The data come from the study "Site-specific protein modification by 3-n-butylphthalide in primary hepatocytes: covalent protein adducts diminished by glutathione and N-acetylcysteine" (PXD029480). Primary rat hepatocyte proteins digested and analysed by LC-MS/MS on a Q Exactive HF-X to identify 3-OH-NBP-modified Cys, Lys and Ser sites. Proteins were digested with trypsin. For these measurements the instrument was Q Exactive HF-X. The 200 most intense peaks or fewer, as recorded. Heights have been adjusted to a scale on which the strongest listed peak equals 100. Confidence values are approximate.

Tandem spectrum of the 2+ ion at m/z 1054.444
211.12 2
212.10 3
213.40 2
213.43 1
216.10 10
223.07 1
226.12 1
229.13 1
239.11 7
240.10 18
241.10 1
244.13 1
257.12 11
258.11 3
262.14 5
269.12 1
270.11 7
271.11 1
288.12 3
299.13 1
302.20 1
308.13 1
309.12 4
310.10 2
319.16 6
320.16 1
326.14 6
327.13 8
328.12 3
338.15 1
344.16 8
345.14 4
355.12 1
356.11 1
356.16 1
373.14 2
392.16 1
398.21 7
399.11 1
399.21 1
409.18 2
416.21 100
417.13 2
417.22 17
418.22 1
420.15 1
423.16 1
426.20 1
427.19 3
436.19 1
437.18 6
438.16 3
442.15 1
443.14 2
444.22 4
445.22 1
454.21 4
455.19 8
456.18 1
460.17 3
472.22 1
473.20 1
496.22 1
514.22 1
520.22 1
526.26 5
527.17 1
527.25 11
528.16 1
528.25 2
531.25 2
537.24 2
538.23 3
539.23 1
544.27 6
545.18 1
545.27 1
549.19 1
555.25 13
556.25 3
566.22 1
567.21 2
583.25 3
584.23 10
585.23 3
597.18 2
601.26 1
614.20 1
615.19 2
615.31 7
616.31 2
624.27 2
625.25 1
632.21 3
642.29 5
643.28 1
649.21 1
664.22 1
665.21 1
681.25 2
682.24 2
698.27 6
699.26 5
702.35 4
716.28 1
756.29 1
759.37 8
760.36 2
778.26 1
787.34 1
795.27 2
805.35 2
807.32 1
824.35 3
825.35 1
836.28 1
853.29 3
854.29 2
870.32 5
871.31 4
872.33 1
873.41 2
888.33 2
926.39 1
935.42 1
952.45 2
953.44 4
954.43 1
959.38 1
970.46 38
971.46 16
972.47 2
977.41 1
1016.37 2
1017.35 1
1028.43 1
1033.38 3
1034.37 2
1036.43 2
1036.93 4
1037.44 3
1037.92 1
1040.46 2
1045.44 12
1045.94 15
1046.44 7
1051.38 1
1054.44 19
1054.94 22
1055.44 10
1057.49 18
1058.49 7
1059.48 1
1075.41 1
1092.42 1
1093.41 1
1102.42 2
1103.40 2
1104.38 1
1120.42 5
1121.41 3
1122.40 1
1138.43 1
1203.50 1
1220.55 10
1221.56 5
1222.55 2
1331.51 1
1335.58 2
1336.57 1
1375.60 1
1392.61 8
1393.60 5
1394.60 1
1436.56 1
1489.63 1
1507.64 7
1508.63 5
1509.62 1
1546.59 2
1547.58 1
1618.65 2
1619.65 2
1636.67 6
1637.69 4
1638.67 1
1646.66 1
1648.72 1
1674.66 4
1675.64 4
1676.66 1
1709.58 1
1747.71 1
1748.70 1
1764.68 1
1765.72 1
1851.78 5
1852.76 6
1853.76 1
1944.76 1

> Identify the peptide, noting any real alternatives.
QQSQEDGDYSPNGSAQPGDK 99%

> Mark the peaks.
416.21 y(4)+
970.46 y(10)+
1054.94 parent++ isotope
1054.44 parent++
1057.49 y(11)+
240.10 b(2)-NH3+
971.46 y(10)+ isotope
1045.94 parent-H2O++ isotope
555.25 internal PNGSAQ
1045.44 parent-H2O++
257.12 b(2)+
527.25 y(5)-NH3+
584.23 b(5)-NH3+
1055.44 parent++ 2nd isotope
1220.55 y(12)+
216.10 internal QS
1392.61 y(14)+
455.19 b(4)-NH3+
344.16 b(3)+
327.13 b(3)-NH3+
759.37 y(8)+
1507.64 y(15)+
1058.49 y(11)+ isotope
270.11 internal PGD
398.21 y(4)-H2O+
615.31 y(6)+
239.11 b(2)-H2O+
1046.44 parent-H2O++ 2nd isotope
326.14 b(3)-H2O+
698.27 b(6)-H2O+
544.27 y(5)+
319.16 y(3)+
1636.67 y(16)+
1851.78 y(18)+
870.32 b(8)-H2O+
1221.56 y(12)+ isotope
699.26 b(6)-NH3+
526.26 y(5)-H2O+
1120.42 b(10)-H2O+
262.14 y(2)+
871.31 b(8)-NH3+
702.35 y(7)+
1674.66 b(16)-H2O+
345.14 internal SQE
953.44 y(10)-NH3+
1675.64 b(16)-NH3+
454.21 b(4)-H2O+
444.22 a(4)+
556.25 internal PNGSAQ isotope
583.25 b(5)-H2O+
460.17 internal SQED
1033.38 b(9)-H2O+
585.23 b(5)-NH3+ isotope
258.11 internal QE
1034.37 b(9)-NH3+
1040.46 y(11)-NH3+
873.41 y(9)+
1335.58 y(13)+
616.31 y(6)+ isotope
972.47 y(10)+ 2nd isotope
952.45 y(10)-H2O+
1546.59 b(15)-H2O+
888.33 b(8)+
1619.65 y(16)-NH3+
528.25 y(5)-NH3+ isotope
1618.65 y(16)-H2O+
1747.71 y(17)-NH3+
399.21 y(4)-H2O+ isotope
756.29 b(7)-NH3+
1375.60 y(14)-NH3+
229.13 a(2)+
1138.43 b(10)+
472.22 b(4)+
545.27 y(5)+ isotope
473.20 internal QSQE
1547.58 b(15)-H2O+ isotope
1489.63 y(15)-H2O+
601.26 b(5)+
1944.76 b(19)-NH3+
1748.70 y(17)-NH3+ isotope
1331.51 b(12)-H2O+
320.16 y(3)+ isotope
1051.38 b(9)+
716.28 b(6)+
445.22 a(4)+ isotope
226.12 internal QP
926.39 y(18)++
244.13 y(2)-H2O+

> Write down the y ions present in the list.
y2, y3, y4, y5, y6, y7, y8, y9, y10, y11, y12, y13, y14, y15, y16 and y18.

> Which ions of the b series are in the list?
b2, b3, b4, b5, b6, b8, b9 and b10.

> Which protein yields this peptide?
2-oxoadipate dehydrogenase complex component E1 (Dhtkd1, Q4KLP0), residues 305 to 324; the same sequence is also encoded elsewhere (other genes: 1).

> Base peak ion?
The ion y(4)+ accounts for m/z 416.21: the last 4 residues (PGDK), charge 1+.